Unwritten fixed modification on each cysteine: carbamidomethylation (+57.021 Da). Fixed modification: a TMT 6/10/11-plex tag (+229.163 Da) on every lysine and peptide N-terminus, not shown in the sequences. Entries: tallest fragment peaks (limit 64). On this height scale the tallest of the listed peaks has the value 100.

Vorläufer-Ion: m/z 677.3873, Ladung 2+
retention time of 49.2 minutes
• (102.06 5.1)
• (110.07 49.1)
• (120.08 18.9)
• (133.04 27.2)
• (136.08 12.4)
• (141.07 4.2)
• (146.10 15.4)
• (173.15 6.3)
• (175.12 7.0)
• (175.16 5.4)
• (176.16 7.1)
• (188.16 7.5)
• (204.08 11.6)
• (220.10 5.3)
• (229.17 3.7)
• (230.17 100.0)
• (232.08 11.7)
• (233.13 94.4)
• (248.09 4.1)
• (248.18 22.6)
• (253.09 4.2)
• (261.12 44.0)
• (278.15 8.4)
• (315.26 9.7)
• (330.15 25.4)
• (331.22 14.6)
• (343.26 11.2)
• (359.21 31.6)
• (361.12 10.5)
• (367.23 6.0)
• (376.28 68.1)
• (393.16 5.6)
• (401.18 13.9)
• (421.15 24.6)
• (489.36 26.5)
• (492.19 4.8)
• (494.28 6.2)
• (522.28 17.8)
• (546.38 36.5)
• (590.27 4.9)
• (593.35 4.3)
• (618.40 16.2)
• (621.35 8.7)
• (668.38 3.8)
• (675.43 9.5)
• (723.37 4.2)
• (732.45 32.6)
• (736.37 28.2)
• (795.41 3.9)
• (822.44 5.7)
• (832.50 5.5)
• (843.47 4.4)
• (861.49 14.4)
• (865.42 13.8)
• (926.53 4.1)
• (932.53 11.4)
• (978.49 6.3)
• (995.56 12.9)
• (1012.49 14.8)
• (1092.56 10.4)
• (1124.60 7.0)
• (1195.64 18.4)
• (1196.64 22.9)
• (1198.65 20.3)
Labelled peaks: imm(E) 102.06, imm(Y) 136.08, whole tag 230.17, a1 331.22, b1 359.21, y1 376.28, y2 489.36, a2 494.28, b2 522.28, a3 593.35, y3 618.40, b3 621.35, parent-H2O++ 668.38, b4 736.37, y5 832.50, b5 865.42, b6 978.49, y6 995.56
Peptide call: EYVDELK (99%)
Mods: only the fixed ones | Explained intensity: 35% | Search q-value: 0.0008 | Observed mass: 1352.760 Da | Order not fixed by the main ion series: none

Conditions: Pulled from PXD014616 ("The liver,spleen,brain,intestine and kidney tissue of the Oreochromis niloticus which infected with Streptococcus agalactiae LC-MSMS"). The sample comes from Oreochromis niloticus niloticus. Conditions of this sample: fraction: 5. The proteins were cleaved with trypsin. Instrument: Q Exactive; fragmentation: HCD.